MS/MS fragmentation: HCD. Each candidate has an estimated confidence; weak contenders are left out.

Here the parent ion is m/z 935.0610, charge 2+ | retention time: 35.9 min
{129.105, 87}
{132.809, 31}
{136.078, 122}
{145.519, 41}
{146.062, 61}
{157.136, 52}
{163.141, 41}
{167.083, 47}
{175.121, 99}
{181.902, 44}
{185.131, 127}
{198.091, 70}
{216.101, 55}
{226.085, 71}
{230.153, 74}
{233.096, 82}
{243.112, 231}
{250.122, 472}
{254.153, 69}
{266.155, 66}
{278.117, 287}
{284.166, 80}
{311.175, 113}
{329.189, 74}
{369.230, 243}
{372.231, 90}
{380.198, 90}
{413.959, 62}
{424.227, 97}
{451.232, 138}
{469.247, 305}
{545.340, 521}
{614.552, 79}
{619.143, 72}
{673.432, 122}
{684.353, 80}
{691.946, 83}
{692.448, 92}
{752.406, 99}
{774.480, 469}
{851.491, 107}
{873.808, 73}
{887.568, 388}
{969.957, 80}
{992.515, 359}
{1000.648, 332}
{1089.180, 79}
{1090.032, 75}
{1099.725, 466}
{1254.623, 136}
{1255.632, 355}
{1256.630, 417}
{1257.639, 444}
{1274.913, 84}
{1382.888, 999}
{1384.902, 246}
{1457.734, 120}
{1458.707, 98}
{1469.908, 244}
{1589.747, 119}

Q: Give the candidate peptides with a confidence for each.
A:
#1 LAGSASPSVVLITKPTTVK - 99%

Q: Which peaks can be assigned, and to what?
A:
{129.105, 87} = y1-H2O
{132.809, 31} = unassigned
{136.078, 122} = unassigned
{145.519, 41} = unassigned
{146.062, 61} = unassigned
{157.136, 52} = a2
{163.141, 41} = unassigned
{167.083, 47} = unassigned
{175.121, 99} = unassigned
{181.902, 44} = unassigned
{185.131, 127} = b2
{198.091, 70} = internal AGS-H2O
{216.101, 55} = internal AGS
{226.085, 71} = unassigned
{230.153, 74} = internal TK
{233.096, 82} = unassigned
{243.112, 231} = unassigned
{250.122, 472} = unassigned
{254.153, 69} = unassigned
{266.155, 66} = internal PSV-H2O
{278.117, 287} = unassigned
{284.166, 80} = internal PSV
{311.175, 113} = b4-H2O
{329.189, 74} = b4
{369.230, 243} = unassigned
{372.231, 90} = unassigned
{380.198, 90} = unassigned
{413.959, 62} = unassigned
{424.227, 97} = unassigned
{451.232, 138} = unassigned
{469.247, 305} = b6-H2O
{545.340, 521} = y5
{614.552, 79} = unassigned
{619.143, 72} = unassigned
{673.432, 122} = y6
{684.353, 80} = unassigned
{691.946, 83} = y13^2
{692.448, 92} = y13^2 iso1
{752.406, 99} = b9-H2O
{774.480, 469} = y7
{851.491, 107} = unassigned
{873.808, 73} = unassigned
{887.568, 388} = y8
{969.957, 80} = unassigned
{992.515, 359} = unassigned
{1000.648, 332} = y9
{1089.180, 79} = unassigned
{1090.032, 75} = unassigned
{1099.725, 466} = y10
{1254.623, 136} = unassigned
{1255.632, 355} = unassigned
{1256.630, 417} = unassigned
{1257.639, 444} = unassigned
{1274.913, 84} = unassigned
{1382.888, 999} = y13
{1384.902, 246} = unassigned
{1457.734, 120} = unassigned
{1458.707, 98} = unassigned
{1469.908, 244} = y14
{1589.747, 119} = unassigned

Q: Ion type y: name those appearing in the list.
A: y5, y6, y7, y8, y9, y10, y13 and y14.

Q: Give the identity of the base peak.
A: The ion y13 gives the peak at m/z 1382.888; it corresponds to the last 13 residues (PSVVLITKPTTVK), charge 1+.

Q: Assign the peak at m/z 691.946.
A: The ion y13^2 accounts for m/z 691.946: the last 13 residues (PSVVLITKPTTVK), charge 2+.

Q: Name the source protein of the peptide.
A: C2 domain-containing protein 2 (C2CD2, Q9Y426), residues 219 to 237.